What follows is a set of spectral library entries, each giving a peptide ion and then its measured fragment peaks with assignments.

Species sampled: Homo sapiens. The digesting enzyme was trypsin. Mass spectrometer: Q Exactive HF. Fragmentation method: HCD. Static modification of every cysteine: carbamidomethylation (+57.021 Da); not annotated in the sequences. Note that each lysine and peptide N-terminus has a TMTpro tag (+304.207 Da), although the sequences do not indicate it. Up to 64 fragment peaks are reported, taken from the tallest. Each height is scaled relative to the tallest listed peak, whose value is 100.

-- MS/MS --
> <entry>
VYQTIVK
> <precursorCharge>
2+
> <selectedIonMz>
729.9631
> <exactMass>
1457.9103
Product m/z,rel_int %,Annotation
110.0717,15,
173.1498,10,
179.1697,12,
230.1703,55,
233.1804,50,
304.2317,6,
305.2145,75,cleaved tag
376.2881,38,a1
388.2883,13,
390.3033,8,
404.2828,75,b1
418.2986,14,
433.2729,14,
451.3201,100,y1
452.2857,9,
465.3390,6,
468.2803,7,
473.3414,16,
475.3222,6,
501.3362,20,
546.3562,10,
548.3736,20,
550.3886,44,y2
564.4088,6,
565.3648,11,
567.3464,28,b2
574.3922,7,
614.4207,14,
617.3994,8,
645.4304,8,
663.4730,18,y3
678.3613,8,
680.4221,6,
695.4049,31,b3
696.9365,8,
697.9334,43,
699.4511,8,
764.5268,23,y4
778.4421,9,b4-H2O
781.4568,8,
796.4529,33,b4
881.5461,7,a5
891.5285,16,b5-H2O
894.5223,9,
895.5117,7,
909.5372,30,b5
914.6003,9,
1008.6111,25,b6
1055.6406,25,y6
1056.6567,7,
1154.7046,7,
1226.7494,6,
1229.7571,7,
1232.7378,8,
1233.7263,20,
1234.7241,23,
1238.7389,16,
1239.7404,24,
1280.7582,8,
1297.7811,61,
1300.7599,9,
1301.7865,7,
1302.7709,12,
1303.7975,47,
Probability: 99%

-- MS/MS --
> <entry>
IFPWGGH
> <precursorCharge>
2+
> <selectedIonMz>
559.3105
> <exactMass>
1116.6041
Product m/z,rel_int %,Annotation
110.0673,2,
110.0718,75,imm(H)
110.0762,2,
112.0872,1,
120.0812,14,imm(F)
123.1173,3,
125.0714,1,
136.0760,4,
156.0771,100,y1
167.0929,3,
173.1288,4,
174.0555,2,
175.1191,1,
178.0614,3,
195.0881,10,y2-H2O
202.1079,9,
213.0986,29,y2
224.1151,2,
230.1705,4,
233.1807,3,
234.0983,2,
235.0827,5,
247.1445,2,
252.1096,3,y3-H2O
256.1446,6,internal-PW-CO
270.1201,31,y3
275.1391,1,
284.1393,5,internal-PW
284.1869,2,
285.1822,1,
303.2629,2,
305.2145,13,cleaved tag
323.2262,2,
341.1612,2,internal-PWG
366.2889,1,
383.2528,1,
390.3041,19,a1
398.1818,6,internal-PWGG
416.1934,2,
416.2548,9,
418.2662,1,
418.2990,56,b1
451.3203,4,
456.2001,6,y4
517.2592,1,
521.3785,1,
535.2419,2,
537.3724,5,a2
548.3735,1,
553.2527,20,y5
564.4069,1,
565.3157,1,
565.3679,56,b2
605.3937,6,
662.4212,3,b3
700.3223,7,y6
776.4632,2,
820.5036,7,a4
826.4383,2,
848.5023,5,b4
905.5211,6,b5
957.4805,2,
962.5566,5,
963.4930,2,
Probability: 99%